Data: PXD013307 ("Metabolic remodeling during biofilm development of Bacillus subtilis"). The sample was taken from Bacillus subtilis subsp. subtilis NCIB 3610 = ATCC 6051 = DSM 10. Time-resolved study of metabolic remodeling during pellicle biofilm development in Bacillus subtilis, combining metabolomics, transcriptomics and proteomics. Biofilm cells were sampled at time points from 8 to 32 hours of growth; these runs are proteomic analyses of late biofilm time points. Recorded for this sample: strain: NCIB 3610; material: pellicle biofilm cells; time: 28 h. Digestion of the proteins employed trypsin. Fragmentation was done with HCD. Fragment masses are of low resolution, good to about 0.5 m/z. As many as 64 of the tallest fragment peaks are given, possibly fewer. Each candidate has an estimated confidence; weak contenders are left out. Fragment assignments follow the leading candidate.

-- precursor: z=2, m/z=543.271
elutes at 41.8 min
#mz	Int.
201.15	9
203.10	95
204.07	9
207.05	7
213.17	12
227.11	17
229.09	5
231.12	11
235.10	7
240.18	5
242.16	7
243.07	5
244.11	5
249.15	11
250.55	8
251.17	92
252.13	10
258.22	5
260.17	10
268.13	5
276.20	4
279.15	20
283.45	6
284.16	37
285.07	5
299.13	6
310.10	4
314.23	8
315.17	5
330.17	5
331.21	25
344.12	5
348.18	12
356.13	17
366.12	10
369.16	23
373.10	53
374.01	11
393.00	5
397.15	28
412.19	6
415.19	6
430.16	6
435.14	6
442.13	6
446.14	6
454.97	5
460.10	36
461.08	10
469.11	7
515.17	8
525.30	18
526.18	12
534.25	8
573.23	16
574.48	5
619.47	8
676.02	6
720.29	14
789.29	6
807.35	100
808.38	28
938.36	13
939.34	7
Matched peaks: 807.35: y7+, 251.17: a2+, 373.10: y3+, 460.10: y4+, 808.38: y7+ M+1, 279.15: b2+, 356.13: y3-NH3+, 573.23: y5+, 720.29: y6+, 938.36: y8+, 374.01: y3+ M+1, 461.08: y4+ M+1, 366.12: b3+, 534.25: precursor-H2O++, 939.34: b8+, 789.29: y7-H2O+, 442.13: y4-H2O+, 276.20: y2+
Interpretation: FMSFISPEK, very strong
Modified residues: none
Molecular formula: C51H76N10O14S
Monoisotopic mass: 1084.5263 Da
Intensity explained: 47%
Bond coverage: 8 of 8
From protein: 4'-phosphopantetheinyl transferase Sfp (sfp, P39135)
Position in protein: 20-28